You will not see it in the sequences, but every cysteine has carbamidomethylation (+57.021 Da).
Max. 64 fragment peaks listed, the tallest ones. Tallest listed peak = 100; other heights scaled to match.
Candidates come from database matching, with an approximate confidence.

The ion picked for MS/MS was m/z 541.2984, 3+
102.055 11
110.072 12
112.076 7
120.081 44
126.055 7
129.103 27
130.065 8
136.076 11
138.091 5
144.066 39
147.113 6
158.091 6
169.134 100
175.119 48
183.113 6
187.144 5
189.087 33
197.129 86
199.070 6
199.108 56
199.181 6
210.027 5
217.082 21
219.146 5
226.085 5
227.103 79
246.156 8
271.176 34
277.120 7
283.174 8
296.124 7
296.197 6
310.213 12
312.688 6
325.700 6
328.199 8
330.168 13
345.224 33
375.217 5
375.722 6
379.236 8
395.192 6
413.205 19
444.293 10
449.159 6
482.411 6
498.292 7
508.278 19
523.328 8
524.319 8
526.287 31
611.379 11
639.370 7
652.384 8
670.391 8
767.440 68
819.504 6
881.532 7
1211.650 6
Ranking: {"DTPVLSELPEPVVAR": 0.99}
Calculated mass: 1620.8723 Da | Error: +0.7 ppm | Explained intensity: 42% | Bonds covered: 10 of 14 | From protein: Adipocyte enhancer-binding protein 1 (AEBP1, Q8IUX7) | Protein positions: 504-518 | Species: Homo sapiens | Neutral mass: 1620.873 Da | Order not fixed by the main ion series: D1-T2, P3-V4, S6-L8
Ions assigned: 175.119 [y1 +R], 246.156 [y2 +A], 345.224 [y3 +V], 444.293 [y4 +V], 271.176 [y5^2 +P], 670.391 [y6 +E], 767.440 [y7 +P], 217.082 [b2 +DT], 413.205 [b4 +PV], 526.287 [b5 +L], 158.091 [y1-NH3], 328.199 [y3-NH3], 524.319 [y5-NH3], 652.384 [y6-H2O], 375.217 [y7-H2O^2], 199.070 [b2-H2O], 296.124 [b3-H2O], 395.192 [b4-H2O], 508.278 [b5-H2O], 189.087 [a2], 498.292 [a5], 296.197 [int(PVV)], 310.213 [int(PVL)], 330.168 [int(LSE)], 639.370 [int(PVLSEL)], 102.055 [imm E]

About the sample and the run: The sample derives from Homo sapiens. The digestion used trypsin. Precursors were fragmented using HCD.